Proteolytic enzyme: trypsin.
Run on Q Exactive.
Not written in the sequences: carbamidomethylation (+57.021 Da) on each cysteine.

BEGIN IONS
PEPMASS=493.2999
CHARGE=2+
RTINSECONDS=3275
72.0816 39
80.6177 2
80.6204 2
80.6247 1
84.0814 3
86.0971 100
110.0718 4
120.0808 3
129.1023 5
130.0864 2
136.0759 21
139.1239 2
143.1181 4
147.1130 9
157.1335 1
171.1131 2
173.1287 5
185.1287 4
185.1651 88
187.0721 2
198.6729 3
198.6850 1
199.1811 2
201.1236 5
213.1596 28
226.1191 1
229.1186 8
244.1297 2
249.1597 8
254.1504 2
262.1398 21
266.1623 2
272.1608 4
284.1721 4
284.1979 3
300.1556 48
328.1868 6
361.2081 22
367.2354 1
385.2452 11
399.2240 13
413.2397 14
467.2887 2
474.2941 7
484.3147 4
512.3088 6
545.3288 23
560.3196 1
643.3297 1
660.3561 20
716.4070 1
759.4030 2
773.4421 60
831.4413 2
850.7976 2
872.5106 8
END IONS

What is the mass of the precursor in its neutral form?
Using (m/z − 1.00728) × 2, the mass is 984.585 Da.

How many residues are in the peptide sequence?
9 amino acid residues.

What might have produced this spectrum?
LVLDALVDK (prob. 99%)

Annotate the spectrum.
147.1130	y1
262.1398	y2
361.2081	y3
474.2941	y4
545.3288	y5
660.3561	y6
773.4421	y7
872.5106	y8
213.1596	b2
512.3088	b5
129.1023	y1-H2O
130.0864	y1-NH3
244.1297	y2-H2O
643.3297	y6-NH3
185.1651	a2
484.3147	a5
157.1335	internal AL-CO
185.1287	internal AL
187.0721	internal DA
201.1236	internal LD-CO
229.1186	internal LD
284.1979	internal ALV
300.1556	internal LDA
328.1868	internal VLD
399.2240	internal VLDA
413.2397	internal LDAL
72.0816	Imm-V
84.0814	Imm-K-NH3
86.0971	Imm-L/I

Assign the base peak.
m/z 86.0971 is identified as Imm-L/I, representing the immonium ion of leucine or isoleucine.